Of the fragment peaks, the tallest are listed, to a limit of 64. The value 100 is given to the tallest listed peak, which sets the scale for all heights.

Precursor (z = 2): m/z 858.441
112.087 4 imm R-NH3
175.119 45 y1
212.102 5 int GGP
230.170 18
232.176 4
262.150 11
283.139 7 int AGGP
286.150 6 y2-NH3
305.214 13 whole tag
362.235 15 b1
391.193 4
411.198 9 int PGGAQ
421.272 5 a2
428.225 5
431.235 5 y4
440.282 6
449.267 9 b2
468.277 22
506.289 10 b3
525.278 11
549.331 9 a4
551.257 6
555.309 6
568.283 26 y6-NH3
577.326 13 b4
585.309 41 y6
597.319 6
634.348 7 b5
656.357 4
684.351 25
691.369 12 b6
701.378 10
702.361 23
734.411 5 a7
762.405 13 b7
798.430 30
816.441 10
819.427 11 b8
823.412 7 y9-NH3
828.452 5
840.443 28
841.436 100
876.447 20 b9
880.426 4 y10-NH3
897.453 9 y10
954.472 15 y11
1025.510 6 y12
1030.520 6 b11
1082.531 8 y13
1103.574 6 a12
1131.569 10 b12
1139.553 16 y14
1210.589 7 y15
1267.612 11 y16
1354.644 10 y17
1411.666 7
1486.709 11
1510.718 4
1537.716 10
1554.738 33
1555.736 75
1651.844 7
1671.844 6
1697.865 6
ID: (tmtpro)-GSGAGGAGGPGTPGGAQR
How sure: firm
Formula: C63[13C]7H115N23[15N]2O25; Theoretical neutral mass: 1714.8671 Da; Matched intensity: 45%; Cleavages seen: 13 of 17; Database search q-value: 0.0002; Protein: Ras-interacting protein 1 (Rasip1, Q3U0S6); Measured neutral mass: 1714.867 Da; Residues whose order the peaks leave open: P10-G11, P13-G14, G15-Q17

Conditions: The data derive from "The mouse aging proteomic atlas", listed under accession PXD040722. This one is from Mus musculus. Conditions of this sample: strain: C57BL/6J; genotype: wild type; mixed in run: ages 6, 15, 24 and 30 months. Proteolysis: trypsin. Instrument | Orbitrap Fusion Lumos.